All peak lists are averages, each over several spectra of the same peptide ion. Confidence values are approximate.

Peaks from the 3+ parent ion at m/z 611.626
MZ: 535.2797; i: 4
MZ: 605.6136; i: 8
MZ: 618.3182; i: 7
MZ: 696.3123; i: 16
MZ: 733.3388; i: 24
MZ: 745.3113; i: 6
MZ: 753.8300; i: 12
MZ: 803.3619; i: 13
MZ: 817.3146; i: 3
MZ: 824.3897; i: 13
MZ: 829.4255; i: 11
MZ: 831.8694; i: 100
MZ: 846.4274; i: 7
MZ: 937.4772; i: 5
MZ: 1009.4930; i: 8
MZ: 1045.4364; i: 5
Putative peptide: GIGVDNMHYLN(deam)DGLWK
Reliability: firm, 99%
Mods: deamidation on N11; Elemental formula: C82H121N21O25S; Monoisotopic mass: 1831.8563 Da; Share of listed intensity explained: 83%; Cleavages seen: 8 of 15; Order not shown by the fragments: G1-I2, N6-H8, D12-K16
Peak labels: 618.32 is y5; 733.34 is y6; 846.43 is y7; 1009.49 is y8; 696.31 is y11++; 753.83 is y12++; 803.36 is y13++; 831.87 is y14++; 745.31 is y12-NH3++; 605.61 is precursor-H2O+++

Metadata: In terms of species, the sample is from Zea mays. How were the ions fragmented? By CID.